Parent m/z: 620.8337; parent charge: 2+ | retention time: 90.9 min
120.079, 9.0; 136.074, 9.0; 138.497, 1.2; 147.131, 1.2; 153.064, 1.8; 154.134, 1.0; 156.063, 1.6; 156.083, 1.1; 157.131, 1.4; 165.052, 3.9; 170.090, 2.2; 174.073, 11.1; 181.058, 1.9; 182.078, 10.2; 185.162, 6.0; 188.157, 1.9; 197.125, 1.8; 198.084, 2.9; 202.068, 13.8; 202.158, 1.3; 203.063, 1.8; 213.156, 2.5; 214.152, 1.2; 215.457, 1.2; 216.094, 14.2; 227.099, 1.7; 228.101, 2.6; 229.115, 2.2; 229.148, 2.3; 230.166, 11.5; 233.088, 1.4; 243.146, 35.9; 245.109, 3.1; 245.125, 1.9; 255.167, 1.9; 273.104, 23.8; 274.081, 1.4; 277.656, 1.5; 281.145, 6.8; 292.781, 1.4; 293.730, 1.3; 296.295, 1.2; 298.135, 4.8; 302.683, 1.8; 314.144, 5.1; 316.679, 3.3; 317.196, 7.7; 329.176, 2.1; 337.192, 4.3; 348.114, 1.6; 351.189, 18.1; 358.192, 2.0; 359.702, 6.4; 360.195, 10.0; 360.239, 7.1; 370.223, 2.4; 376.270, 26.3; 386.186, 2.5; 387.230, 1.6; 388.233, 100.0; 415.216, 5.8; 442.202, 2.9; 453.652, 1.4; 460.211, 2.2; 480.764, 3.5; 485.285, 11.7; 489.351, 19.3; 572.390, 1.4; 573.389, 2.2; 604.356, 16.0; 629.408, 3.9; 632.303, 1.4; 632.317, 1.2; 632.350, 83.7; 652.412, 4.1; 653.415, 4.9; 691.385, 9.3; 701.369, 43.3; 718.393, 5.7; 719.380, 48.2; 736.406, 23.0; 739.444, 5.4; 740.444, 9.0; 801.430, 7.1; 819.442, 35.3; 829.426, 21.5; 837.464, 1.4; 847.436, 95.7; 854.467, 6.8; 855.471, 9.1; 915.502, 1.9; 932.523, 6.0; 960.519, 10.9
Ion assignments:
- y1, 182.08
- y2, 281.15
- b1, 317.20
- b2, 388.23
- b3, 485.29
- b4, 632.35
- b5, 719.38
- b6, 847.44
- b7, 960.52
- b2-H2O, 370.22
- b5-H2O, 701.37
- b6-H2O, 829.43
- a2, 360.24
- a4, 604.36
- a5, 691.39
- a6, 819.44
- a7, 932.52
- internal LV-CO, 185.16
- internal SQ-H2O, 198.08
- internal LV, 213.16
- internal SQ, 216.09
- internal PF, 245.13
- internal SQL, 329.18
- internal PFSQ, 460.21
- imm. F, 120.08
- imm. Y, 136.07
- intact tag, 230.17
Interpretation: [+229.1629]-SAPFSQLVY
How sure: 99%
Modified residues: a TMT 6/10/11-plex tag on the N-terminus
Chemical formula: C56[13C]4H90N11[15N]O16
Error: -14.0 ppm
Matched intensity: 63%
Bonds covered: 8 of 8
Observed mass: 1239.653 Da

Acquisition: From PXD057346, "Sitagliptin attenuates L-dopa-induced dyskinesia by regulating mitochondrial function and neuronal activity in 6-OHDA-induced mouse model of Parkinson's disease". The biological material was derived from Mus musculus. Recorded for this sample: run type: fraction series; material: striatum; mixed conditions: vehicle + L-dopa and sitagliptin + L-dopa; fraction: fraction 05. Digest: trypsin. Fragmentation by HCD; spectra measured on Orbitrap Exploris 240.